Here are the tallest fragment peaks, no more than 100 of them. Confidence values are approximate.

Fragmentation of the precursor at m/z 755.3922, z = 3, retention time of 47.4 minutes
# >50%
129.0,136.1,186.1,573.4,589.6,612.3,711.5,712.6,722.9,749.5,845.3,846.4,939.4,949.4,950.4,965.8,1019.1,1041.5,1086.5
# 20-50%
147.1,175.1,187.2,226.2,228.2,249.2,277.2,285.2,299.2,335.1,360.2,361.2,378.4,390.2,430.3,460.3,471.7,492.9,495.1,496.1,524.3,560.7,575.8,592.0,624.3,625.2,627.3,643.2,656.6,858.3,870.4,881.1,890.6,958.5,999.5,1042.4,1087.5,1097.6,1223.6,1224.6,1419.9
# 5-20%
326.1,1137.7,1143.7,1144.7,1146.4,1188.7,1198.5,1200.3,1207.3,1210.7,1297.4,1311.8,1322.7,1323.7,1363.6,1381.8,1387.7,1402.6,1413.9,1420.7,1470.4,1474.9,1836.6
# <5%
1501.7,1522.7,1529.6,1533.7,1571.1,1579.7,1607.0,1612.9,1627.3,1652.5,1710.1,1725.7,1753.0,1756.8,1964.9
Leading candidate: ARPEFMLPVHFYGRVESTK - confident
Modified residues: none
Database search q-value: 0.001
Neutral mass: 2263.155 Da
Annotated peaks:
129.0	y1-H2O
136.1	imm. Y
147.1	y1
228.2	b2
335.1	y3
360.2	y6^2
471.7	b8^2
589.6	b10^2
612.3	y10^2
749.5	precursor-H2O^3
845.3	b7
939.4	y8
965.8	b16^2
1019.1	y17^2
1041.5	b9
1042.4	b9 isotope
1086.5	y9
1087.5	y9 isotope
1223.6	y10
1224.6	y10 isotope
1322.7	y11
1402.6	y12-NH3
1419.9	y12
1420.7	y12 isotope

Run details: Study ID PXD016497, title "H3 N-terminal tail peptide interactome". This one is from Xenopus laevis. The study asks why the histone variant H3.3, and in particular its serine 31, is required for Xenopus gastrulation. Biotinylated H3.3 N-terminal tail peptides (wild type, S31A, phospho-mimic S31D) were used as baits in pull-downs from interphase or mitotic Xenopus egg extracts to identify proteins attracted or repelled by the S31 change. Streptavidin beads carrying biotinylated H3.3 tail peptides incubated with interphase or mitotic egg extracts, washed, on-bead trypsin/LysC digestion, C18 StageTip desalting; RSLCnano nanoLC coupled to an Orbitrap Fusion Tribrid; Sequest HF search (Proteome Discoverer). Conditions of this sample: material: egg extract; extract: biotinylated H3.3 N-terminal tail peptide pull-down, streptavidin beads. Enzymatic digestion was performed using trypsin. Note that fragmentation was by HCD. Expect fragment mass errors of up to 0.5 m/z.